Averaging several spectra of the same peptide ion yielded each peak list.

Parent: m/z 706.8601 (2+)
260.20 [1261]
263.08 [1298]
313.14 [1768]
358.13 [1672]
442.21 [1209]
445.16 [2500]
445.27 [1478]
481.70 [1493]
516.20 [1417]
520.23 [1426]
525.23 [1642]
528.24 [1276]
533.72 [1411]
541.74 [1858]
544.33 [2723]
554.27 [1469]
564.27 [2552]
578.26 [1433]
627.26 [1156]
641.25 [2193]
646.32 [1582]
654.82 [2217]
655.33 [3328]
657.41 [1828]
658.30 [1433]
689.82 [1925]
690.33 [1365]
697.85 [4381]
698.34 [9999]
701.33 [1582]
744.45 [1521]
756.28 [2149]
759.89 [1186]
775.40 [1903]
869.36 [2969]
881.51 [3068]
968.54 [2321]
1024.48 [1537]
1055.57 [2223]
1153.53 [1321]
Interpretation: NQDSSHSIVNALK (prob. 99%)
Ion assignments:
- y2 +LK, 260.20
- y4 +NA, 445.27
- y5 +V, 544.33
- y6 +I, 657.41
- y7 +S, 744.45
- y8 +H, 881.51
- y9 +S, 968.54
- y10 +S, 1055.57
- b3 +NQD, 358.13
- b4 +S, 445.16
- b7 +SHS, 756.28
- b8 +I, 869.36
- b10++ +VN, 541.74
- b11 +A, 1153.53
- precursor-H2O++, 697.85
- precursor-NH3++, 698.34

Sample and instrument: The sample is from Zea mays. Fragmentation technique: CID.